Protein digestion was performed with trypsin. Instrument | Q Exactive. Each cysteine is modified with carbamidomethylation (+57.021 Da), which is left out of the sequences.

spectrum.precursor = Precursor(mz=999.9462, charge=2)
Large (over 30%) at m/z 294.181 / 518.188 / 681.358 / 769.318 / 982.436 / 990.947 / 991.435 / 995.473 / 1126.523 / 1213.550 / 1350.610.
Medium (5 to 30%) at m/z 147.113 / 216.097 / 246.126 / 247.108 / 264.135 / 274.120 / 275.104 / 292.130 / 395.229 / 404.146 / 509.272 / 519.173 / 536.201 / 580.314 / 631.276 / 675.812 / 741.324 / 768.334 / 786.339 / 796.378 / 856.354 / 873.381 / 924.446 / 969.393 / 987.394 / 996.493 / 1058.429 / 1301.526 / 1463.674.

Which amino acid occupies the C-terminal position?
That is lysine (K).

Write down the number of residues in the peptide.
The peptide has 17 residues.

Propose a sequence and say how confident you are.
QYEDLHSMAQDTANTFK (99%)

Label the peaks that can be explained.
* 991.435 = precursor-NH3²⁺
* 1213.550 = y(11)
* 995.473 = y(9)
* 294.181 = y(2)
* 990.947 = precursor-H2O²⁺
* 1350.610 = y(12)
* 518.188 = b(4)-H2O
* 681.358 = y(6)
* 1126.523 = y(10)
* 769.318 = b(6)-NH3
* 509.272 = y(4)
* 395.229 = y(3)
* 147.113 = y(1)
* 264.135 = a(2)
* 519.173 = b(4)-NH3
* 786.339 = b(6)
* 796.378 = y(7)
* 924.446 = y(8)
* 580.314 = y(5)
* 631.276 = b(5)-H2O
* 856.354 = b(7)-NH3
* 1301.526 = b(11)-NH3
* 536.201 = b(4)
* 675.812 = y(12)²⁺
* 275.104 = b(2)-NH3
* 987.394 = b(8)-NH3
* 768.334 = b(6)-H2O
* 292.130 = b(2)
* 404.146 = b(3)-NH3
* 1058.429 = b(9)-NH3
* 873.381 = b(7)
* 274.120 = b(2)-H2O
* 1463.674 = y(13)
* 216.097 = int NT

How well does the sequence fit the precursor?
-0.5 ppm, based on a calculated m/z of 999.9467.